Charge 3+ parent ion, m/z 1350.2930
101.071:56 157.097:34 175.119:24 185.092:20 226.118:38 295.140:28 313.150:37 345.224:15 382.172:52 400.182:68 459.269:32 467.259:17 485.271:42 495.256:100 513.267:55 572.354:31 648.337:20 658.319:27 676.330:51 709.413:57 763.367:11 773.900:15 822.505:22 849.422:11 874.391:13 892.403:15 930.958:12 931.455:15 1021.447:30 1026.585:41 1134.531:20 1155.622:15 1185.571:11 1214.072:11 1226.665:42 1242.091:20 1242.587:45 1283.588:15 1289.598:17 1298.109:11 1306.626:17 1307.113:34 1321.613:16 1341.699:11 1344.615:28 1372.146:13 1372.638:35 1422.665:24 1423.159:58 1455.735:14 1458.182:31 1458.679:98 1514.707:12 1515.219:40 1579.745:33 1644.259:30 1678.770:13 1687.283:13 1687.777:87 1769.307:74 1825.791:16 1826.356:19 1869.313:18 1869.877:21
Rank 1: SPQSLYSEEIATMEGGHEELYNQNDAEGFIHLNGLR
Conf.: firm
Theoretical neutral mass: 4047.8545 Da | Explained intensity: 79% | Observed mass: 4047.857 Da | Stretches of unproven order: S1-P2, M13-E14, G15-L20, N22-Q23, G28-F29, G34-L35
Identified fragments:
101.071 56 imm Q
157.097 34 a2
175.119 24 y1
185.092 20 b2
226.118 38 PQ internal
295.140 28 b3-H2O
313.150 37 b3
345.224 15 y3
382.172 52 b4-H2O
400.182 68 b4
459.269 32 y4
467.259 17 ?
485.271 42 a5
495.256 100 b5-H2O
513.267 55 b5
572.354 31 y5
648.337 20 a6
658.319 27 b6-H2O
676.330 51 b6
709.413 57 y6
763.367 11 b7
773.900 15 ?
822.505 22 y7
849.422 11 y15 2+
874.391 13 b8-H2O
892.403 15 b8
930.958 12 y16 2+
931.455 15 y16 2+ M+1
1021.447 30 b9
1026.585 41 y9
1134.531 20 b10
1155.622 15 y10
1185.571 11 ?
1214.072 11 ?
1226.665 42 y11
1242.091 20 y22 2+
1242.587 45 y22 2+ M+1
1283.588 15 ?
1289.598 17 b12-NH3
1298.109 11 y23-NH3 2+
1306.626 17 b12
1307.113 34 ?
1321.613 16 ?
1341.699 11 y12
1344.615 28 parent-NH3 3+
1372.146 13 y24 2+
1372.638 35 y24 2+ M+1
1422.665 24 y25 2+
1423.159 58 y25 2+ M+1
1455.735 14 y13
1458.182 31 y26 2+
1458.679 98 y26 2+ M+1
1514.707 12 y27 2+
1515.219 40 y27 2+ M+1
1579.745 33 ?
1644.259 30 ?
1678.770 13 y30-NH3 2+
1687.283 13 y30 2+
1687.777 87 ?
1769.307 74 ?
1825.791 16 ?
1826.356 19 ?
1869.313 18 ?
1869.877 21 ?

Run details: Source species: Akkermansia muciniphila ATCC BAA-835. Conditions of this sample: strain: MucT (ATCC BAA-835); material: cells; medium: basal medium; treatment: vehicle control; time: 12 h. The protease here was trypsin. Measured on Orbitrap Exploris 480 (HCD).